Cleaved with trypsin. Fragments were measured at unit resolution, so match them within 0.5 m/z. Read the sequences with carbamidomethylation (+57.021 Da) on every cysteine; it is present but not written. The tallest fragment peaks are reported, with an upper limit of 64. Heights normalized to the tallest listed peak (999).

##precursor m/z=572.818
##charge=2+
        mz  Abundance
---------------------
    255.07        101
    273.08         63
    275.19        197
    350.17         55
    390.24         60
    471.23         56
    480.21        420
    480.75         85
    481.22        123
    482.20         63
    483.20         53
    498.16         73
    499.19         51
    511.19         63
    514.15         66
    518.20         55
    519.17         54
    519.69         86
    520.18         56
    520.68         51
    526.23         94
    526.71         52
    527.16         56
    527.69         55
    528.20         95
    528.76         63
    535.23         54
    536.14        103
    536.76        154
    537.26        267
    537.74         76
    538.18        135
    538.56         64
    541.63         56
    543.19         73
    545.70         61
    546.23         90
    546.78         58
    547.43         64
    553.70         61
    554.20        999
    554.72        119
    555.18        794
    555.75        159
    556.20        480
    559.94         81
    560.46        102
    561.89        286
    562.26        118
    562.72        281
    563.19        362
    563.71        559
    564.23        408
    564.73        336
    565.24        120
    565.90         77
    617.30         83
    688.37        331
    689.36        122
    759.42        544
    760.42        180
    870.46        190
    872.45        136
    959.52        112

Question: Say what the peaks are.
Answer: 275.19 = y2 +KK, 390.24 = y3 +D, 617.30 = y5 +NL, 688.37 = y6 +A, 759.42 = y7 +A, 872.45 = y8 +L, 959.52 = y9 +S, 480.21 = y9++, 537.26 = y10++ +N, 273.08 = b3 +ANS, 528.20 = b6 +LAA, 870.46 = b9 +NLD, 255.07 = b3-H2O, 511.19 = b6-NH3, 563.71 = prec-H2O++, 689.36 = y6 isotope, 760.42 = y7 isotope

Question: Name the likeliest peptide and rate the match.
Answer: ANSLAANLDKK (0.99)